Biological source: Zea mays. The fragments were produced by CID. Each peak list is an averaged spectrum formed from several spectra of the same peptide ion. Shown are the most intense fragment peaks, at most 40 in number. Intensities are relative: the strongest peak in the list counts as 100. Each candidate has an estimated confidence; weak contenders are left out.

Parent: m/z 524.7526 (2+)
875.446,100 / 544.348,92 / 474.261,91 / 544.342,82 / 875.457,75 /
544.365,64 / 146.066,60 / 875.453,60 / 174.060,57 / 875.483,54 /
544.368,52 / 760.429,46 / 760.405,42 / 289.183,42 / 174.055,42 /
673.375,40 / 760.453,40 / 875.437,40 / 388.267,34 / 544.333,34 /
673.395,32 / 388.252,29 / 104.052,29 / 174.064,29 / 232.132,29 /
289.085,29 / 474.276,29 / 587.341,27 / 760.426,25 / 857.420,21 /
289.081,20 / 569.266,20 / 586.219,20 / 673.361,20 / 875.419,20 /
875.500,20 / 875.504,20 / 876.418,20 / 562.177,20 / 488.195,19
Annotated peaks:
y3	289.183
y4	388.252
y6	544.348
y7	673.395
y8	760.426
y9	875.446
b1	174.060
b2	289.085
b5	562.177
y9-H2O	857.420
a1	146.066
M immonium	104.052
Putative peptide: [+42.0106]-MDSEGVVAAK
Match probability: 0.99
Other contenders: none close
Modifications: acetylation on the N-terminus
Chemical formula: C43H73N11O17S
Calculated mass: 1047.4907 Da
Intensity explained: 33%
Bonds covered: 7 of 9